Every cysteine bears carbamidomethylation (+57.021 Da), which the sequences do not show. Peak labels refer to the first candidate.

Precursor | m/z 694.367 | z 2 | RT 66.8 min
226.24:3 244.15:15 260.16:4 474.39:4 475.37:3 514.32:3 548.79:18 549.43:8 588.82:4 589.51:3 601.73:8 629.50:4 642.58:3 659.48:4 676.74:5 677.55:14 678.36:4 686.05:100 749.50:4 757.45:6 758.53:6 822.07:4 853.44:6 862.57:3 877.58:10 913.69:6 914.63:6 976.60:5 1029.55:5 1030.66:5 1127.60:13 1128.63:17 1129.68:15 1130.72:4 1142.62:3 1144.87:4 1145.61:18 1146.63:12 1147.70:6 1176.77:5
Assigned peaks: y2 +PK at 244.15; y7 at 757.45; y9 +GV at 913.69; y12 +SGA at 1128.63; b2 +MQ at 260.16; y2-H2O at 226.24; b6-H2O at 514.32; b12-NH3 at 1127.60; y12 isotope at 1129.68
Possible identities:
1. MQSGAGVVIDSVPK, 45%
2. anything else, 55%

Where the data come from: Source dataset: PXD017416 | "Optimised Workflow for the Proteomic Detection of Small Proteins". Derived from Bacillus subtilis subsp. subtilis str. 168. Experimental condition: strain: 168 trp+; material: cells; extract: trypsin digest; method: LTQ Orbitrap Elite, CID. The enzyme used for digestion was trypsin. Dissociation method: CID. MS2 resolution: low (0.5 m/z tolerance).